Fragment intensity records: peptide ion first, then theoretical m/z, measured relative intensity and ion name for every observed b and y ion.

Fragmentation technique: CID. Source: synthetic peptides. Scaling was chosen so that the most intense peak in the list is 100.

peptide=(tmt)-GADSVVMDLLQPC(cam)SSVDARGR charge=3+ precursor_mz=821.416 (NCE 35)
[230.143, 6] = y4(2+); [287.192, 2] = b1; [358.229, 2] = b2; [380.707, 2] = y7(2+); [424.223, 3] = y8(2+); [459.279, 23] = y4;
[473.256, 24] = b3; [504.238, 2] = y9(2+); [552.764, 19] = y10(2+); [560.288, 7] = b4; [574.306, 4] = y5; [616.794, 4] = y11(2+);
[659.356, 30] = b5; [673.374, 5] = y6; [729.878, 100] = y13(2+); [758.425, 25] = b6; [760.406, 4] = y7; [787.391, 12] = y14(2+);
[847.438, 3] = y8; [852.911, 2] = y15(2+); [889.465, 7] = b7; [902.446, 4] = y16(2+); [951.980, 5] = y17(2+); [995.496, 20] = y18(2+);
[1004.492, 61] = b8; [1007.469, 4] = y9; [1053.009, 7] = y19(2+); [1088.528, 12] = y20(2+); [1104.521, 14] = y10; [1116.053, 10] = b19(2+);
[1117.576, 24] = b9; [1144.564, 18] = b20(2+); [1230.660, 11] = b10; [1232.580, 4] = y11; [1345.664, 1] = y12; [1358.719, 15] = b11;
[1458.748, 1] = y13

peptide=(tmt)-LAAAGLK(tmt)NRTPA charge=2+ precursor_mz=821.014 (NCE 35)
[288.155, 2] = y3; [343.254, 34] = b1; [414.291, 45] = b2; [444.257, 4] = y4; [458.282, 2] = y6(2+); [485.328, 42] = b3;
[514.824, 2] = y7(2+); [542.368, 11] = b7(2+); [543.335, 7] = y8(2+); [556.366, 33] = b4; [558.299, 10] = y5; [578.854, 7] = y9(2+);
[599.390, 8] = b8(2+); [613.387, 20] = b5; [614.372, 10] = y10(2+); [649.891, 17] = y11(2+); [677.440, 64] = b9(2+); [726.471, 14] = b6;
[727.964, 100] = b10(2+); [776.490, 44] = b11(2+); [915.557, 22] = y6; [1028.641, 11] = y7; [1083.729, 18] = b7; [1085.663, 52] = y8;
[1156.700, 44] = y9; [1197.772, 11] = b8; [1227.737, 41] = y10; [1298.774, 55] = y11; [1353.873, 3] = b9

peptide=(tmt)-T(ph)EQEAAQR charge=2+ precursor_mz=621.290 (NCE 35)
[175.119, 12] = y1; [287.651, 3] = y5(2+); [303.178, 6] = y2; [351.680, 4] = y6(2+); [374.215, 13] = y3; [411.184, 26] = b1;
[416.201, 5] = y7(2+); [445.252, 100] = y4; [540.227, 81] = b2; [574.294, 58] = y5; [668.285, 16] = b3; [702.353, 31] = y6;
[797.328, 41] = b4; [831.396, 55] = y7; [868.365, 21] = b5; [939.402, 44] = b6; [1067.461, 20] = b7

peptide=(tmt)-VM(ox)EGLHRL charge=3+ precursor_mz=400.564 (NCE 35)
[213.135, 23] = y3(2+); [269.677, 6] = y4(2+); [288.203, 10] = y2; [298.187, 39] = y5(2+); [329.239, 13] = b1; [362.709, 100] = y6(2+);
[425.262, 74] = y3; [456.744, 6] = b6(2+); [476.274, 16] = b2; [534.795, 3] = b7(2+); [538.346, 19] = y4; [595.367, 13] = y5;
[605.317, 16] = b3; [662.338, 23] = b4; [724.410, 3] = y6; [775.422, 6] = b5

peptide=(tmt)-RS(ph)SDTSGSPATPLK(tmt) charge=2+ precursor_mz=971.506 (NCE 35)
[376.276, 51] = y1; [386.271, 16] = b1; [471.795, 3] = y7(2+); [489.360, 7] = y2; [500.305, 4] = y8(2+); [544.235, 8] = b8(2+);
[553.270, 3] = b2; [586.413, 90] = y3; [592.761, 5] = b9(2+); [594.345, 1] = y10(2+); [628.279, 2] = b10(2+); [640.302, 3] = b3;
[651.859, 3] = y11(2+); [678.803, 7] = b11(2+); [687.460, 43] = y4; [695.375, 3] = y12(2+); [727.330, 18] = b12(2+); [755.329, 61] = b4;
[758.497, 25] = y5; [778.874, 8] = y13(2+); [783.872, 35] = b13(2+); [855.550, 100] = y6; [856.376, 48] = b5; [942.582, 27] = y7;
[943.408, 40] = b6; [999.604, 14] = y8; [1000.430, 17] = b7; [1086.636, 20] = y9; [1087.462, 15] = b8; [1184.515, 8] = b9;
[1187.683, 97] = y10; [1255.552, 12] = b10; [1302.710, 7] = y11; [1356.599, 8] = b11; [1389.742, 10] = y12; [1453.652, 2] = b12;
[1556.741, 3] = y13; [1566.736, 14] = b13

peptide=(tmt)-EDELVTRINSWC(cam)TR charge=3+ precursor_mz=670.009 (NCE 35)
[359.213, 7] = b1; [436.197, 7] = y3; [474.240, 58] = b2; [536.795, 20] = b7(2+); [546.772, 9] = y8(2+); [593.337, 13] = b8(2+);
[597.296, 18] = y9(2+); [603.282, 49] = b3; [622.277, 15] = y4; [646.830, 20] = y10(2+); [650.359, 40] = b9(2+); [693.875, 15] = b10(2+);
[703.372, 84] = y11(2+); [709.309, 16] = y5; [716.366, 29] = b4; [767.893, 100] = y12(2+); [786.915, 18] = b11(2+); [815.435, 31] = b5;
[823.352, 24] = y6; [825.407, 22] = y13(2+); [866.930, 42] = b12(2+); [916.482, 16] = b6; [917.454, 36] = b13(2+); [936.436, 20] = y7;
[1185.668, 2] = b8

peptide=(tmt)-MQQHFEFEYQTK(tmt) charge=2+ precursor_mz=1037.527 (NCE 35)
[361.211, 29] = b1; [376.276, 57] = y1; [477.323, 43] = y2; [489.269, 57] = b2; [587.303, 14] = y7(2+); [589.287, 21] = b7(2+);
[605.382, 29] = y3; [617.328, 36] = b3; [660.837, 14] = y8(2+); [729.367, 29] = y9(2+); [754.387, 64] = b4; [768.445, 100] = y4;
[793.396, 14] = y10(2+); [799.369, 29] = b10(2+); [857.425, 43] = y11(2+); [897.488, 43] = y5; [901.455, 86] = b5; [1044.556, 50] = y6;
[1173.599, 71] = y7; [1177.566, 36] = b7; [1306.609, 71] = b8; [1320.667, 100] = y8; [1457.726, 36] = y9; [1469.672, 36] = b9;
[1585.785, 14] = y10; [1597.731, 50] = b10; [1698.778, 7] = b11; [1713.843, 7] = y11

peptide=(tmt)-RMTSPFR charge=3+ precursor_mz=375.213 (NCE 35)
[175.119, 38] = y1; [193.639, 21] = b1(2+); [210.124, 16] = y3(2+); [253.640, 4] = y4(2+); [259.160, 8] = b2(2+); [309.683, 7] = b3(2+);
[322.187, 19] = y2; [353.199, 34] = b4(2+); [386.271, 14] = b1; [401.726, 13] = b5(2+); [419.240, 71] = y3; [475.260, 100] = b6(2+);
[506.272, 24] = y4; [607.320, 11] = y5; [705.392, 1] = b4; [738.360, 5] = y6

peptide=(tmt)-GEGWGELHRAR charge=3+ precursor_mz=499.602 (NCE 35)
[175.119, 26] = y1; [201.632, 2] = y3(2+); [246.156, 16] = y2; [270.162, 12] = y4(2+); [287.192, 5] = b1; [326.704, 100] = y5(2+);
[391.225, 6] = y6(2+); [402.257, 16] = y3; [416.234, 33] = b2; [419.736, 6] = y7(2+); [473.256, 37] = b3; [512.775, 6] = y8(2+);
[539.316, 20] = y4; [541.286, 55] = y9(2+); [548.275, 11] = b8(2+); [605.807, 21] = y10(2+); [626.325, 55] = b9(2+); [652.400, 10] = y5;
[659.335, 26] = b4; [661.844, 60] = b10(2+); [716.357, 29] = b5; [781.443, 1] = y6; [838.464, 1] = y7; [845.399, 76] = b6;
[958.483, 20] = b7; [1095.542, 2] = b8

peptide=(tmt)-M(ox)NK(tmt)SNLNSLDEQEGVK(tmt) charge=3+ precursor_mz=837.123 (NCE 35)
[376.276, 40] = y1; [377.206, 10] = b1; [475.344, 10] = y2; [525.294, 30] = b5(2+); [532.366, 60] = y3; [581.836, 10] = b6(2+);
[638.858, 20] = b7(2+); [661.408, 30] = y4; [674.351, 10] = y10(2+); [682.374, 30] = b8(2+); [738.916, 20] = b9(2+); [787.915, 100] = y12(2+);
[789.467, 30] = y5; [796.429, 100] = b10(2+); [860.951, 30] = b11(2+); [918.509, 60] = y6; [924.980, 30] = b12(2+); [989.501, 50] = b13(2+);
[1018.012, 20] = b14(2+); [1033.536, 30] = y7; [1067.081, 30] = y15(2+); [1146.620, 20] = y8

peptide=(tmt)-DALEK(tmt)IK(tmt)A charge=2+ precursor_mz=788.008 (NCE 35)
[345.197, 12] = b1; [416.234, 6] = b2; [447.313, 10] = y2; [459.331, 37] = y4(2+); [508.313, 4] = b5(2+); [523.852, 2] = y5(2+);
[529.318, 38] = b3; [560.397, 33] = y3; [564.855, 2] = b6(2+); [580.394, 6] = y6(2+); [615.913, 100] = y7(2+); [658.361, 15] = b4;
[743.484, 56] = b7(2+); [917.655, 12] = y4; [1015.619, 10] = b5; [1046.697, 6] = y5; [1128.703, 10] = b6; [1159.781, 6] = y6;
[1230.819, 8] = y7

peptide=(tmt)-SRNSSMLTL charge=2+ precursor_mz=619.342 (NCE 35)
[233.150, 8] = y2; [337.693, 2] = b4(2+); [346.234, 2] = y3; [381.209, 4] = b5(2+); [446.729, 28] = b6(2+); [473.303, 3] = b2;
[503.271, 66] = b7(2+); [553.795, 100] = b8(2+); [587.346, 66] = b3; [761.410, 3] = b5; [892.451, 12] = b6; [921.482, 1] = y8;
[1005.535, 19] = b7; [1106.583, 1] = b8

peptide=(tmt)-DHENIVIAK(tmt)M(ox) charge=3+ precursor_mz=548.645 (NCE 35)
[166.053, 1] = y1; [262.159, 1] = y2(2+); [297.678, 3] = y3(2+); [345.197, 6] = b1; [354.220, 14] = y4(2+); [363.174, 28] = b4(2+);
[403.754, 5] = y5(2+); [419.716, 100] = b5(2+); [460.296, 5] = y6(2+); [469.251, 90] = b6(2+); [482.256, 3] = b2; [517.318, 32] = y7(2+);
[523.311, 35] = y2; [525.793, 72] = b7(2+); [561.311, 22] = b8(2+); [581.839, 1] = y8(2+); [594.348, 48] = y3; [611.299, 5] = b3;
[650.368, 1] = y9(2+); [707.432, 54] = y4; [725.342, 2] = b4; [739.940, 13] = b9(2+); [806.501, 13] = y5; [838.426, 7] = b5;
[919.585, 2] = y6; [937.494, 10] = b6; [1050.578, 1] = b7

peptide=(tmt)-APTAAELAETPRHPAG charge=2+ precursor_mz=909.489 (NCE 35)
[301.207, 31] = b1; [381.188, 5] = y4; [398.260, 3] = b2; [499.308, 9] = b3; [524.780, 1] = y10(2+); [537.289, 3] = y5;
[570.345, 17] = b4; [589.302, 2] = y11(2+); [624.820, 1] = y12(2+); [634.342, 42] = y6; [641.382, 16] = b5; [660.339, 4] = y13(2+);
[710.863, 4] = y14(2+); [719.399, 37] = b12(2+); [735.390, 72] = y7; [759.389, 26] = y15(2+); [770.425, 51] = b6; [787.928, 48] = b13(2+);
[836.454, 14] = b14(2+); [864.432, 26] = y8; [871.973, 43] = b15(2+); [883.509, 29] = b7; [935.469, 32] = y9; [954.546, 25] = b8;
[1048.553, 38] = y10; [1083.588, 58] = b9; [1177.596, 21] = y11; [1184.636, 25] = b10; [1248.633, 23] = y12; [1281.689, 1] = b11;
[1319.670, 10] = y13; [1420.718, 8] = y14; [1437.790, 9] = b12; [1517.771, 100] = y15; [1574.849, 5] = b13